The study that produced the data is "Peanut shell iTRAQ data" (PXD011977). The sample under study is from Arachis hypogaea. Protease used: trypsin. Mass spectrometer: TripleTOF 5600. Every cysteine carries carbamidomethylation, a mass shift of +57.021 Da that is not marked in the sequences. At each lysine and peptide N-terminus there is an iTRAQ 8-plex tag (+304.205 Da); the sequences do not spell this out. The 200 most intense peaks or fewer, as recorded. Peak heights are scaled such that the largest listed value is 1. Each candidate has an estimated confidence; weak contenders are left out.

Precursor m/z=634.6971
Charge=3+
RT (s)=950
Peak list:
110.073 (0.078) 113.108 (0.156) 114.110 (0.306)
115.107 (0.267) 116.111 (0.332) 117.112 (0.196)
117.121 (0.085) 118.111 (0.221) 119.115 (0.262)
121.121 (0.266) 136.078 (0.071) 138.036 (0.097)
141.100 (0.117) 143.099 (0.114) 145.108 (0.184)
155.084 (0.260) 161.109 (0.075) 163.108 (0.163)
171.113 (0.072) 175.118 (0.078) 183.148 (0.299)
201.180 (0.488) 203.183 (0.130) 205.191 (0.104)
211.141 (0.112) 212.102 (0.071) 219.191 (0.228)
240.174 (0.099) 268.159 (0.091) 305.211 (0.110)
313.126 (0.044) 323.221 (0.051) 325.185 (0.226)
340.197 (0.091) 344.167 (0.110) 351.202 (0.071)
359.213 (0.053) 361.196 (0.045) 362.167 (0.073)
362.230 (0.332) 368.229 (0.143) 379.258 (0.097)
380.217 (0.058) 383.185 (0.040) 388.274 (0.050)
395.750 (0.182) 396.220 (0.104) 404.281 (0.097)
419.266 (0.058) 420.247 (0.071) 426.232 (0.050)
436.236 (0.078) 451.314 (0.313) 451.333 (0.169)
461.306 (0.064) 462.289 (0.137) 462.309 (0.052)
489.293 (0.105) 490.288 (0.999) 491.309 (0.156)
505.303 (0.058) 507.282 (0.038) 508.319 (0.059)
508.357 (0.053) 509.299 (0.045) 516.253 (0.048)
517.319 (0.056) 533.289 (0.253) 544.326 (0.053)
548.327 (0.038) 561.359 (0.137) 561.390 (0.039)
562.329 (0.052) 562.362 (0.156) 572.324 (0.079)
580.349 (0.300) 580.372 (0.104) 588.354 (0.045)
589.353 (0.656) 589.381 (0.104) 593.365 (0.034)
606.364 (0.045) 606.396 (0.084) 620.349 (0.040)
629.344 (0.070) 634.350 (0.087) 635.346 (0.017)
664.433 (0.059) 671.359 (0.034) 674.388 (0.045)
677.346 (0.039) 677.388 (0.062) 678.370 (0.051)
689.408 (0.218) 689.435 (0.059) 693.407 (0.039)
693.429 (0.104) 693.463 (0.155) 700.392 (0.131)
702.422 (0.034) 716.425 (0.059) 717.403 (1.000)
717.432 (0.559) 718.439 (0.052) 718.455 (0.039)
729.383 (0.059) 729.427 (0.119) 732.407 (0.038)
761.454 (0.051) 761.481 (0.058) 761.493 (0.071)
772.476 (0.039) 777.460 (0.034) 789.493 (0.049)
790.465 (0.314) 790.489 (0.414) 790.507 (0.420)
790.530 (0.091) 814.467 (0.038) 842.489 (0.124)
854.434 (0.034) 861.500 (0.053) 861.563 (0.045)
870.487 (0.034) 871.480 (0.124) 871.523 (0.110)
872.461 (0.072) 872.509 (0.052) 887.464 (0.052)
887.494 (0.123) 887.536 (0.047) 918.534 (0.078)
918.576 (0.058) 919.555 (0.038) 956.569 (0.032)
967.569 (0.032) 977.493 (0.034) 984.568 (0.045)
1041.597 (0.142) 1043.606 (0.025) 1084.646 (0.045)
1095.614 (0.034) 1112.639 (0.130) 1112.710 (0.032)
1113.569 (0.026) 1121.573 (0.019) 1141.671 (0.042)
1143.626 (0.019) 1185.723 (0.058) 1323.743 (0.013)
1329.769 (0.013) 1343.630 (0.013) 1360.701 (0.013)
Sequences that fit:
1. GQVQPGLGAPLEK (0.99)
PTMs: only the fixed ones
Molecular formula: C71[13C]14H144N22[15N]2O24
Calculated mass: 1901.1196 Da
Precursor error: -26.3 ppm
Explained intensity: 43%
Backbone bonds with an ion: 12 of 12
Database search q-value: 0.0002
Precursor neutral mass: 1901.069 Da
Order taken from the database: none
Ion assignments:
| m/z | ion |
|---|---|
| 113.108 | tag reporter |
| 114.110 | tag reporter |
| 115.107 | tag reporter |
| 116.111 | tag reporter |
| 117.112 | tag reporter |
| 117.121 | tag reporter |
| 118.111 | tag reporter |
| 119.115 | tag reporter |
| 121.121 | tag reporter |
| 268.159 | internal PGL |
| 305.211 | cleaved tag |
| 325.185 | internal VQP |
| 362.230 | b1 |
| 395.750 | y4++ |
| 396.220 | internal QPGL |
| 451.314 | y1 |
| 462.289 | a2 |
| 490.288 | b2 |
| 561.359 | a3 |
| 562.362 | y2-H2O |
| 572.324 | b3-NH3 |
| 580.372 | y2 |
| 589.353 | b3 |
| 593.365 | y9++ |
| 693.429 | y3 |
| 700.392 | b4-NH3 |
| 717.432 | b4 |
| 718.439 | b4 iso1 |
| 772.476 | y4-H2O |
| 790.489 | y4 |
| 814.467 | b5 |
| 854.434 | b6-NH3 |
| 861.500 | y5 |
| 871.480 | b6 |
| 918.576 | y6 |
| 956.569 | a7 |
| 967.569 | b7-NH3 |
| 984.568 | b7 |
| 1041.597 | b8 |
| 1084.646 | a9 |
| 1095.614 | b9-NH3 |
| 1112.639 | b9 |
| 1185.723 | y9 |